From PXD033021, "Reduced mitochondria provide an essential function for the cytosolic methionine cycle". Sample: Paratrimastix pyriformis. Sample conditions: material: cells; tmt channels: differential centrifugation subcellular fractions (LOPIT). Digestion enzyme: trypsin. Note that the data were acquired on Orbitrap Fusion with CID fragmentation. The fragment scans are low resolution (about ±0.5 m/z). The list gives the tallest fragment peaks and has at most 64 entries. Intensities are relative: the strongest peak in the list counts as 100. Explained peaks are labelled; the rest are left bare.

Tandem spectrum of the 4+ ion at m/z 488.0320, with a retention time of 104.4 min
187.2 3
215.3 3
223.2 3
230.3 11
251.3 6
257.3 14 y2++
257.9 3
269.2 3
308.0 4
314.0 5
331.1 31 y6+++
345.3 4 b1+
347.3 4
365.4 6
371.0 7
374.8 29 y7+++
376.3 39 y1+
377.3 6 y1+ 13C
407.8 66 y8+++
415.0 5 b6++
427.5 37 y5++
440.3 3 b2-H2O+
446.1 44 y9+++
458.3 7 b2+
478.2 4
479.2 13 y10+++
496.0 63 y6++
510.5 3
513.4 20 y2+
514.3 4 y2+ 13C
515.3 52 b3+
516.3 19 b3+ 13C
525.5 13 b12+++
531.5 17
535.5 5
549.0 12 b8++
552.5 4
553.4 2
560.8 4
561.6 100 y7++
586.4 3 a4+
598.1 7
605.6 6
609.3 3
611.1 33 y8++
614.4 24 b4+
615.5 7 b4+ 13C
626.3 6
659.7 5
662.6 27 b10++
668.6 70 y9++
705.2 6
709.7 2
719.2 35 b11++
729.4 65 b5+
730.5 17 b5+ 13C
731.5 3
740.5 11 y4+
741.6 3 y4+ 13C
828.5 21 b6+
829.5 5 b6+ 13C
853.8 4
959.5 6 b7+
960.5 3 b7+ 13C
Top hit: [TMT6plex]-DLGVDVMHLNLHK[TMT6plex]
Estimated confidence: firm
Not ruled out: none close
PTMs: a TMT 6/10/11-plex tag on the N-terminus and a TMT 6/10/11-plex tag on K13 | Monoisotopic mass: 1948.0970 Da | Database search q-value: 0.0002 | Measured neutral mass: 1948.099 Da | Order not shown by the fragments: none